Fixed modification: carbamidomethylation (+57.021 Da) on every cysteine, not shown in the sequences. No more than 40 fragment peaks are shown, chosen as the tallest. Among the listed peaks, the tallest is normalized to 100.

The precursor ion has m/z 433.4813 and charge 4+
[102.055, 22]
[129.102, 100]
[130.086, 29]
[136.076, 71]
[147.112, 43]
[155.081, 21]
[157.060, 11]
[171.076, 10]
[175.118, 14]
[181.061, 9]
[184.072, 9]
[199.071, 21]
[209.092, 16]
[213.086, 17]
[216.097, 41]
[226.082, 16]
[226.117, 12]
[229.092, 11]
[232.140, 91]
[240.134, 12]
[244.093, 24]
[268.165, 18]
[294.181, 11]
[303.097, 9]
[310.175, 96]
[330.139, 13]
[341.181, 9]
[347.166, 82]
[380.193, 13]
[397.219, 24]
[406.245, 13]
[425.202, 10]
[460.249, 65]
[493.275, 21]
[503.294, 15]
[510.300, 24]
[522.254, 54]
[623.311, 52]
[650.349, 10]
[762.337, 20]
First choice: NKPGILNNTEKPDYK [99%]
Mods: none
Calculated monoisotopic mass: 1729.8999 Da
Explained intensity: 49%
Backbone bonds with an ion: 7 of 14
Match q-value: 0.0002
Protein: Putative K(+)-stimulated pyrophosphate-energized sodium pump (hppA, A0AA87NN75)
Protein positions: 552-566
Fragment matches: {"102.055": "immonium E", "129.102": "y1-H2O", "130.086": "y1-NH3", "136.076": "immonium Y", "147.112": "y1", "226.117": "b2-NH3", "268.165": "int. PGI", "310.175": "y2", "330.139": "int. NNT", "341.181": "int. KPD", "380.193": "b4-NH3", "397.219": "b4", "425.202": "y3", "493.275": "b5-NH3", "510.300": "b5", "522.254": "y4", "650.349": "y5"}

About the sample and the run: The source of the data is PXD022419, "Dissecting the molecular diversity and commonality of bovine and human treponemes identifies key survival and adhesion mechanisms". Sample details: material: cell pellet. Enzyme used for proteolysis: trypsin. Measurements were performed with Q Exactive as the instrument.